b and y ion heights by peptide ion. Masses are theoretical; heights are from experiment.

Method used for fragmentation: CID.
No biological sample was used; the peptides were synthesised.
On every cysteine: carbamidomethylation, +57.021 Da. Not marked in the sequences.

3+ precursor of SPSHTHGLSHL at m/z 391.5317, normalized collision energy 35
132.102	7	y_1
185.092	18	b_2
263.653	2	y_5++
269.161	4	y_2
272.124	2	b_3
324.148	79	b_6++
332.182	5	y_6++
352.659	5	b_7++
356.193	34	y_3
382.706	20	y_7++
409.183	4	b_4
451.236	30	y_8++
452.717	2	b_9++
469.277	5	y_4
494.752	100	y_9++
521.247	48	b_10++
526.298	36	y_5
543.278	21	y_10++
663.357	5	y_6
764.405	5	y_7

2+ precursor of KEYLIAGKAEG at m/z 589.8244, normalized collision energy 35
205.082	2	y_2
258.145	12	b_2
276.119	5	y_3
359.710	1	b_6++
379.724	1	y_8++
388.221	2	b_7++
404.214	10	y_4
421.208	9	b_3
452.269	1	b_8++
461.235	44	y_5
487.787	15	b_9++
525.777	10	y_10++
532.273	100	y_6
534.292	31	b_4
552.308	62	b_10++
645.357	49	y_7
647.376	55	b_5
718.413	35	b_6
758.441	24	y_8
775.435	11	b_7
903.530	33	b_8
921.504	45	y_9
974.567	16	b_9
1050.547	45	y_10

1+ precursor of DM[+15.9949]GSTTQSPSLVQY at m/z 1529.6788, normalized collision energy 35
508.171	1	b_5
609.324	2	y_5
706.377	89	y_6
737.277	8	b_7
793.409	64	y_7
824.309	19	b_8
921.468	15	y_8
1008.394	6	b_10
1022.515	14	y_9
1121.478	42	b_11
1123.563	9	y_10
1210.595	2	y_11
1220.546	100	b_12
1267.616	18	y_12
1348.605	63	b_13
1414.652	5	y_13

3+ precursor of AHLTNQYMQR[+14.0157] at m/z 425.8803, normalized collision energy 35
189.135	5	y_1
209.103	1	b_2
212.121	1	b_4++
224.620	8	y_3++
269.143	14	b_5++
306.152	11	y_4++
317.193	24	y_2
322.187	2	b_3
333.172	38	b_6++
370.181	8	y_5++
414.704	100	b_7++
448.234	77	y_3
480.224	14	b_8++
534.269	1	y_8++
537.278	6	b_5
544.253	2	b_9++
611.297	31	y_4
665.337	16	b_6
828.400	3	b_7

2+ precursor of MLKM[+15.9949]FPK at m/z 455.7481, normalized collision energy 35
147.113	2	y_1
244.166	9	y_2
245.132	17	b_2
334.169	19	b_5++
373.227	5	b_3
382.695	2	b_6++
390.228	32	y_6++
391.234	8	y_3
520.262	3	b_4
538.269	24	y_4
666.364	100	y_5
667.331	35	b_5
764.383	5	b_6
779.448	27	y_6

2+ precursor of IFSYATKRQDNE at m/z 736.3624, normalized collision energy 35
262.103	3	y_2
348.192	13	b_3
445.720	3	y_7++
481.239	7	y_8++
484.272	1	b_8++
505.189	8	y_4
511.255	5	b_4
548.301	5	b_9++
562.770	34	y_9++
582.292	3	b_5
605.814	100	b_10++
661.290	35	y_5
662.836	36	b_11++
679.820	2	y_11++
683.340	6	b_6
789.385	16	y_6
811.435	2	b_7
890.433	40	y_7
961.470	44	y_8
967.536	11	b_8
1095.595	2	b_9
1124.533	22	y_9
1210.621	11	b_10
1211.565	7	y_10

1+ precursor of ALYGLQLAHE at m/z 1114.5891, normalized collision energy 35
356.156	2	y_3
405.213	2	b_4
469.241	9	y_4
518.297	5	b_5
597.299	5	y_5
646.356	11	b_6
710.383	3	y_6
759.440	19	b_7
767.405	15	y_7
830.477	35	b_8
930.468	23	y_8
967.536	100	b_9
1043.552	3	y_9

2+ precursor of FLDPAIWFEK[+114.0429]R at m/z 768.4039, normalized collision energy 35
261.160	4	b_2
376.187	11	b_3
417.257	14	y_2
440.227	2	y_5++
496.769	2	y_6++
532.288	2	y_7++
544.277	11	b_5
546.299	14	y_3
580.814	96	y_8++
638.328	28	y_9++
657.361	42	b_6
693.368	37	y_4
694.870	8	y_10++
843.440	15	b_7
879.447	100	y_5
990.508	6	b_8
992.531	19	y_6
1063.568	4	y_7
1119.551	5	b_9
1160.621	35	y_8
1275.648	10	y_9
1361.689	3	b_10

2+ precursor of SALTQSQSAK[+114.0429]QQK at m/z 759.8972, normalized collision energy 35
272.160	4	b_3
275.171	7	y_2
373.208	16	b_4
403.230	15	y_3
466.251	4	y_7++
501.267	20	b_5
509.767	2	y_8++
573.797	13	y_9++
588.299	13	b_6
622.815	6	b_11++
624.321	78	y_10++
645.368	53	y_4
680.863	44	y_11++
686.844	11	b_12++
716.357	53	b_7
803.389	94	b_8
874.427	11	b_9
931.496	33	y_7
1018.528	100	y_8
1116.564	47	b_10
1146.586	32	y_9
1244.623	17	b_11
1247.634	10	y_10
1360.718	2	y_11
1372.682	20	b_12